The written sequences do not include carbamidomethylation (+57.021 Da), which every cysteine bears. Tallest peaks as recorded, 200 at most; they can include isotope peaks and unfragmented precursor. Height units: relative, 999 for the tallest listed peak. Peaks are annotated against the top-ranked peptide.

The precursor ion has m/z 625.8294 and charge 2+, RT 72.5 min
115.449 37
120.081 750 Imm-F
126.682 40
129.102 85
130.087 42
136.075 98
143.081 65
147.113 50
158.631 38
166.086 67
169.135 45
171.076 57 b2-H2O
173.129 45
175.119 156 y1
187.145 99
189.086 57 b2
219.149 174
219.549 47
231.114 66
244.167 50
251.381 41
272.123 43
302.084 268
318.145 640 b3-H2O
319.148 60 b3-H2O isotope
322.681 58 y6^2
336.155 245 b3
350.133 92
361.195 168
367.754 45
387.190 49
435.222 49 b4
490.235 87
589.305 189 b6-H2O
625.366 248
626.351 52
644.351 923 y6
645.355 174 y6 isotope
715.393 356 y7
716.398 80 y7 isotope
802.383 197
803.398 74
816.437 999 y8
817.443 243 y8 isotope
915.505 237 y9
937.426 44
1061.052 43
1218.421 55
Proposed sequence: STFVTAPGFAPR (99%)
Mass error: -1.0 ppm | Cleavages seen: 6 of 11 | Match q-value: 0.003 | Taxon: Liquorilactobacillus hordei | Measured neutral mass: 1249.644 Da | Residues whose order the peaks leave open: S1-T2, P7-P11

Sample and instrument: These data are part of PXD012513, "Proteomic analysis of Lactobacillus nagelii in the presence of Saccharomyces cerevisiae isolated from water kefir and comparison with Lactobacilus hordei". Peptides were produced with trypsin as the protease. Instrument and fragmentation method: Q Exactive HF, HCD.